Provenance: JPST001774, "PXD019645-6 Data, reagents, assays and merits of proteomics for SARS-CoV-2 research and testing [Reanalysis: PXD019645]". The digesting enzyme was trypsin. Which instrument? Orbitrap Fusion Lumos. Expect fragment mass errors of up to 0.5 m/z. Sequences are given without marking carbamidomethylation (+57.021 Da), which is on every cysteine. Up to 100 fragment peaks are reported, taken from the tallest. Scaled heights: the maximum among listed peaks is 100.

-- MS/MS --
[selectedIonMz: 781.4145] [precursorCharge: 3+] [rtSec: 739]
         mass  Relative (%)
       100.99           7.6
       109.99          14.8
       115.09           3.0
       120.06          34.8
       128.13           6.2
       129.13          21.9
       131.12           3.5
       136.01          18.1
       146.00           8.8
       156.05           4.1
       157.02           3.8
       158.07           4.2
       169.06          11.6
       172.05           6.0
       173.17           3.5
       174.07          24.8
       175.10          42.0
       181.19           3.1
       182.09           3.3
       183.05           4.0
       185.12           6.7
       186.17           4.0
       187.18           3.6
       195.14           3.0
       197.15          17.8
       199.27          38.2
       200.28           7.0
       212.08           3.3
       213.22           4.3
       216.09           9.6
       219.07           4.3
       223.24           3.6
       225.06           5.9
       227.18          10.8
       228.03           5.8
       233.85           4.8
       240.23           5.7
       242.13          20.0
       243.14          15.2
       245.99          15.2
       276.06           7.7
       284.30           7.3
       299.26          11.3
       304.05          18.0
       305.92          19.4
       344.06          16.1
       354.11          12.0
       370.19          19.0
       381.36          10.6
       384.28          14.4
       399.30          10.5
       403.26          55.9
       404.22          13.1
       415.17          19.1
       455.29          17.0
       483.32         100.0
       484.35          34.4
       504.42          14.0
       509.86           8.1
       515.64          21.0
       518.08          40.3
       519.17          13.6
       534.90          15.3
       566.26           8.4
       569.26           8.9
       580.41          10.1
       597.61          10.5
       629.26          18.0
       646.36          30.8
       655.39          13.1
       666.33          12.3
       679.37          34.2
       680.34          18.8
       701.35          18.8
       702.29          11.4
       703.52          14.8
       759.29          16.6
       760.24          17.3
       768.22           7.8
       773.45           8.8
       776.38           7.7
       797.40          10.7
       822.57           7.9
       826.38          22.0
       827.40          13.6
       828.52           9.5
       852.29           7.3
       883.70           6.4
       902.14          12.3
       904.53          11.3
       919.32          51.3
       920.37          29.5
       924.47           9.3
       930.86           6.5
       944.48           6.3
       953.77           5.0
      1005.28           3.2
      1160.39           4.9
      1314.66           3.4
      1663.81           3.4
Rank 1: KAVAIPVFANGNIQCLQDVER
P(correct): 99%
Explained intensity: 51%
Bond coverage: 16 of 20
Fragment annotation: 483.32 is b5 | 403.26 is y3 | 919.32 is y7 | 175.10 is y1 | 518.08 is y4 | 120.06 is imm F | 484.35 is b5 isotope | 679.37 is b7 | 646.36 is y5 | 920.37 is y7 isotope | 826.38 is b8 | 242.13 is b5++ | 370.19 is b4 | 680.34 is b7 isotope | 304.05 is y2 | 455.29 is a5 | 759.29 is y6 | 534.90 is b11++ | 703.52 is b14-H2O++ | 827.40 is b8 isotope | 519.17 is y4 isotope | 404.22 is y3 isotope | 666.33 is y11++ | 299.26 is b3 | 580.41 is b6 | 172.05 is a2 | 1160.39 is y9 | 158.07 is y1-NH3 | 183.05 is b2-NH3 | 1663.81 is y14 | 182.09 is b2-H2O